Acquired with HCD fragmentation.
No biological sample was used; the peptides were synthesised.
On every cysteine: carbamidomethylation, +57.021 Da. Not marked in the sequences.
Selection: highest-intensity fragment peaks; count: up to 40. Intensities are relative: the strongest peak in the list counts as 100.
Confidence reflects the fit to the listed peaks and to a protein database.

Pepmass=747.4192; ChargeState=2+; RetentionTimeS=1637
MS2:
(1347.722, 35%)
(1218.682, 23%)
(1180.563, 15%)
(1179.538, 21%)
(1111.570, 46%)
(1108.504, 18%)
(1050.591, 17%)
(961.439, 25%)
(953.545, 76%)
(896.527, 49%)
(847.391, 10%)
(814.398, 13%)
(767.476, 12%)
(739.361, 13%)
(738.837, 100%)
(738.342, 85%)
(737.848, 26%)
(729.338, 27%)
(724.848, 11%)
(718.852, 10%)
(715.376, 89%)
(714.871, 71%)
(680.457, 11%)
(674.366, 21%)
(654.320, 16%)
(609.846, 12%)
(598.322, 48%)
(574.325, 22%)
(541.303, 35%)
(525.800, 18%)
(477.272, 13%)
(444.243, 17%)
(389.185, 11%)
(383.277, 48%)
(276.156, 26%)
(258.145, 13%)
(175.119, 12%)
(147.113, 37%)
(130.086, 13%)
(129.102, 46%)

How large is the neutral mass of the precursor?
Computed: 1492.824 Da. Method: (m/z − 1.00728) × 2.

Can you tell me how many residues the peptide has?
It contains 14 residues.

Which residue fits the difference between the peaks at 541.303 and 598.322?
A gap of 57.019 fits glycine (G), residue mass 57.021.

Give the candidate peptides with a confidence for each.
LLRPSLSEGPPAEK
P(correct): 0.99

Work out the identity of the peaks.
953.545 (b9); 896.527 (b8); 383.277 (b3); 598.322 (y6); 1111.570 (y11); 129.102 (y1-H2O); 147.113 (y1); 541.303 (y5); 1347.722 (b13); 276.156 (y2); 1218.682 (b12); 574.325 (b11^2); 674.366 (b13^2); 525.800 (b10^2); 444.243 (y4); 1050.591 (b10); 258.145 (y2-H2O); 130.086 (y1-NH3); 477.272 (b9^2); 814.398 (y8); 609.846 (b12^2); 767.476 (b7); 680.457 (b6)

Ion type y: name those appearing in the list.
y1, y2, y4, y5, y6, y8 and y11.

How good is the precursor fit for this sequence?
Error in ppm: -0.7 (calculated m/z 747.4197).

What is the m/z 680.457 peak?
Peak at m/z 680.457, assigned b6: the first 6 residues (LLRPSL), charge 1+.